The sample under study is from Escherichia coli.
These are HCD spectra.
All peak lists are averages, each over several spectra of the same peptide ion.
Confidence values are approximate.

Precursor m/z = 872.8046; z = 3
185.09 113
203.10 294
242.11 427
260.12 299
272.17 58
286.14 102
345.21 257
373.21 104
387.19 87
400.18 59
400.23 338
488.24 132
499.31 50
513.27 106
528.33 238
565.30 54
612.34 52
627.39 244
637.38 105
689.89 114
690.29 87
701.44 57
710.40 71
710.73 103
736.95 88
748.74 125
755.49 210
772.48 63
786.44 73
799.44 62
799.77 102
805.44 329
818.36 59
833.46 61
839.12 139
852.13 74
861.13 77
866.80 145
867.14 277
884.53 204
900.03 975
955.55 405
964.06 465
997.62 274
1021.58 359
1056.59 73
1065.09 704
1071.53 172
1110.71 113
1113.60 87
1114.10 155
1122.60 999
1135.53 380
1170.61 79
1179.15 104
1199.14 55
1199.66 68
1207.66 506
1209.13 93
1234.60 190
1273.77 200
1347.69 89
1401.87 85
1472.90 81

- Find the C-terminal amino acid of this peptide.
  Arginine, i.e. R.

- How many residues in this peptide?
  The peptide has 24 residues.

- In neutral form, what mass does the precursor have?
  2615.392 Da, i.e. (m/z − 1.00728) × 3.

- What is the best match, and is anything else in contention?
  TTGLDSDQGPTAAKYILEKVKPQR
Estimated probability: 99%
Could also be: none

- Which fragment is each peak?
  [(185.09, "b2-H2O"), (203.10, "b2"), (242.11, "b3-H2O"), (260.12, "b3"), (286.14, "int GLD"), (345.21, "a4"), (373.21, "b4"), (387.19, "int TGLD"), (400.23, "y3"), (499.31, "y8(2+)"), (528.33, "y4"), (627.39, "y5"), (637.38, "y10(2+)"), (690.29, "b7"), (701.44, "y11(2+)"), (736.95, "y12(2+)"), (755.49, "y6"), (772.48, "y13(2+)"), (786.44, "y21(3+)"), (805.44, "y22(3+)"), (818.36, "b8"), (839.12, "y23(3+)"), (866.80, "precursor-H2O(3+)"), (867.14, "precursor-NH3(3+)"), (884.53, "y7"), (900.03, "y16(2+)"), (955.55, "y17-NH3(2+)"), (964.06, "y17(2+)"), (997.62, "y8"), (1021.58, "y18(2+)"), (1065.09, "y19(2+)"), (1110.71, "y9"), (1113.60, "y20-H2O(2+)"), (1114.10, "y20-NH3(2+)"), (1122.60, "y20(2+)"), (1179.15, "y21(2+)"), (1199.14, "y22-NH3(2+)"), (1199.66, "y22-NH3(2+) 13C"), (1207.66, "y22(2+)"), (1273.77, "y10"), (1401.87, "y11"), (1472.90, "y12")]